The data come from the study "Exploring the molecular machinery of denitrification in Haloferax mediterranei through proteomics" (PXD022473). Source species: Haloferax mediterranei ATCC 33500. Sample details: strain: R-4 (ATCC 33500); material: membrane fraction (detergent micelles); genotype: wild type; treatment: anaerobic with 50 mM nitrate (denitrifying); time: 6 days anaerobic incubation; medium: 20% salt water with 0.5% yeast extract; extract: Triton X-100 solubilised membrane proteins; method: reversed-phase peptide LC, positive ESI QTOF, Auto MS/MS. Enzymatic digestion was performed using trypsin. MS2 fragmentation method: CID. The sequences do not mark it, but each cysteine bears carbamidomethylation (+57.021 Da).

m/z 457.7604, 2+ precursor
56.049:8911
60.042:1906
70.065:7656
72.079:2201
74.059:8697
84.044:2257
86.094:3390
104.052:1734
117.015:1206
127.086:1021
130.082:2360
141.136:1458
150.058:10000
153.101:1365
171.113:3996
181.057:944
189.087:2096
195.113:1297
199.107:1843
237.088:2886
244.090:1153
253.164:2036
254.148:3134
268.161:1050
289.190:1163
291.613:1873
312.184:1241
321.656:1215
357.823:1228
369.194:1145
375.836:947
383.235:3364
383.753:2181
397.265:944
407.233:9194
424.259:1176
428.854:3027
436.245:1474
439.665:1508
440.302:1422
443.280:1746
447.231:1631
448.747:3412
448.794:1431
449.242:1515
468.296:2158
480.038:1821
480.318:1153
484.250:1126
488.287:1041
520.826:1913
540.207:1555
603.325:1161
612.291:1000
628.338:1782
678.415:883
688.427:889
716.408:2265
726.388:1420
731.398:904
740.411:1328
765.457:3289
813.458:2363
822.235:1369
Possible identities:
  TPLRPLSM, 99%
Modified residues: none
Calculated mass: 913.5055 Da
Error: +0.8 ppm
Matched intensity: 49%
Bond coverage: 6 of 7
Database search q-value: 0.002
Protein match: 2-ketoglutarate ferredoxin oxidoreductase subunit beta (porB, I3R4C0)
Protein positions: 163-170
Protein's organism: Haloferax mediterranei
Specificity: one end was not made by the enzyme
Order taken from the database: P5-L6
Matched peaks: 70.065: Imm-P | 74.059: a1 | 86.094: Imm-L/I | 104.052: Imm-M | 150.058: y1 | 171.113: a2 | 199.107: b2 | 237.088: y2 | 383.235: b7++ | 407.233: y7++ | 447.231: y4 | 448.747: parent-H2O++ | 449.242: parent-NH3++ | 468.296: b4 | 603.325: y5 | 678.415: b6 | 716.408: y6 | 765.457: b7 | 813.458: y7